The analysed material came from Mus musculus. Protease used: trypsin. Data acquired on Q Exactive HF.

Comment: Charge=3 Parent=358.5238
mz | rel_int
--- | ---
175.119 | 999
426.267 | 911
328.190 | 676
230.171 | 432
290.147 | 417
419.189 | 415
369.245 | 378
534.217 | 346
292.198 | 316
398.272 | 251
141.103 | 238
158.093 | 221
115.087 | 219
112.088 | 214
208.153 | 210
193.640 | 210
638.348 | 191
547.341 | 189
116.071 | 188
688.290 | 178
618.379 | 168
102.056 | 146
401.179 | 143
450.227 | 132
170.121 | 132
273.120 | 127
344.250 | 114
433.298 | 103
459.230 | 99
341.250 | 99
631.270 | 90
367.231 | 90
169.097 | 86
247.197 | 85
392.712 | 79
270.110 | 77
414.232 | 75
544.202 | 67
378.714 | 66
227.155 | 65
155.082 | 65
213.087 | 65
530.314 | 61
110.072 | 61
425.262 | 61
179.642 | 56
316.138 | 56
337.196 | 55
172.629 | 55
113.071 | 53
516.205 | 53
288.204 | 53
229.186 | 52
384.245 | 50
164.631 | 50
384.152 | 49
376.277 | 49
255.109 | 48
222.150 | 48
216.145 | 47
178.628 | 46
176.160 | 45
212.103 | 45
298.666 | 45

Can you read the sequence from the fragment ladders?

Given a precursor m/z of 358.5238 and a charge of 3+, the neutral mass equals 1072.550 Da.

y-ion ladder, read starting at the C-terminus, from H2O plus a proton (19.018):
y1 175.119: +156.101 = R
y2 290.147: +115.028 = D
y3 419.189: +129.042 = E
y4 534.217: +115.028 = D
y5 631.270: +97.053 = P
y6 688.290: +57.020 = G
What remains between the final y ion and the whole peptide (MH+)? 385.27 = R with the terminal +229.16

Match = [+229.1629]-RGPDEDR, mass (calc.) = 1072.546 Da.

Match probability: 99%
Explained peaks: immonium E at 102.056, immonium R-NH3 at 112.088, int(GP) at 155.082, y1-NH3 at 158.093, y1 at 175.119, b1++ at 193.640, int(PD) at 213.087, b2++ at 222.150, whole tag at 230.171, int(GPD) at 270.110, y2-NH3 at 273.120, y2 at 290.147, y5++ at 316.138, b4++ at 328.190, b5++ at 392.712, y3-H2O at 401.179, y3 at 419.189, b2-NH3 at 426.267, b6++ at 450.227, y4-H2O at 516.205, y4 at 534.217, y5 at 631.270, b4-NH3 at 638.348, y6 at 688.290